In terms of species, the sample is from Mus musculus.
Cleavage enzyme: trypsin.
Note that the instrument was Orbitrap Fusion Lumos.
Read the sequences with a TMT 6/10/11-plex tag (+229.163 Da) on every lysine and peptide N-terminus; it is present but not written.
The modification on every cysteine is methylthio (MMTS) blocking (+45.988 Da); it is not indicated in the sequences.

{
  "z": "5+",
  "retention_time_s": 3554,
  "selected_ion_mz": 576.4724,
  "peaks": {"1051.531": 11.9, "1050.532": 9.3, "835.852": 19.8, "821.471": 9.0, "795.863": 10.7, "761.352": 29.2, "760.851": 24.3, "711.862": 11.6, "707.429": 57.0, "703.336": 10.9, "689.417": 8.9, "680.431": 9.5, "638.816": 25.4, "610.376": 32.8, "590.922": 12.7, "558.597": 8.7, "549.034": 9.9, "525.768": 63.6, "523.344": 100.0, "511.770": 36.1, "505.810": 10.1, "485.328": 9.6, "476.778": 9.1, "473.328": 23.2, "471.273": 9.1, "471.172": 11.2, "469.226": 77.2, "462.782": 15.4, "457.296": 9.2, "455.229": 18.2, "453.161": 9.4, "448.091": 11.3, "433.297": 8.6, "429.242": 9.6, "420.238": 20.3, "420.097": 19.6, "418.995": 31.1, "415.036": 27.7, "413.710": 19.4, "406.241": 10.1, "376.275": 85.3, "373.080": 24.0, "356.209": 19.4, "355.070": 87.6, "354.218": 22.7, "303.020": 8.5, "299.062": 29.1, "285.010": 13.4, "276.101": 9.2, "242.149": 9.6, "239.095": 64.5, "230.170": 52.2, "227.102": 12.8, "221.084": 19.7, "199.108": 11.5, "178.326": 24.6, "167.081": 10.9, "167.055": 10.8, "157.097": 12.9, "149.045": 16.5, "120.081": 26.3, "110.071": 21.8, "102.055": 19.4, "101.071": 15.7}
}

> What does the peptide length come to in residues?
The peptide is 19 residues long.

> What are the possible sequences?
RQS[Phospho]QQLPEEDCM[Oxidation]QLNPSFK
Chance of being right: 0.99
Alternative assignments: none

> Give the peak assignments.
* 101.071 = Q immonium
* 102.055 = E immonium
* 120.081 = F immonium
* 199.108 = int PE-CO
* 227.102 = int PE
* 230.170 = tag ion
* 242.149 = int QL
* 276.101 = int M[Oxidation]Q
* 354.218 = y4++
* 356.209 = b4-H3PO4++
* 376.275 = y1
* 420.238 = b5-H3PO4++
* 469.226 = b5++
* 471.172 = int PEED
* 476.778 = b6-H3PO4++
* 523.344 = y2
* 525.768 = b6++
* 610.376 = y3
* 638.816 = b8++
* 689.417 = y4-H2O
* 703.336 = b9++
* 707.429 = y4
* 711.862 = b10-H3PO4++
* 760.851 = b10++
* 761.352 = b10++ M+1
* 821.471 = y5
* 1050.532 = b6
* 1051.531 = b6 M+1

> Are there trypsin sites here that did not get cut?
No cut occurred after R1, so the count is 1.

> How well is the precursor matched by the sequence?
Against the calculated m/z of 576.4726, the error is -0.4 ppm.

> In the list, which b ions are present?
b5, b6, b8, b9 and b10.

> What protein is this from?
Inactive phospholipid phosphatase 7 (Plpp7, Q91WB2), residues 60 to 78.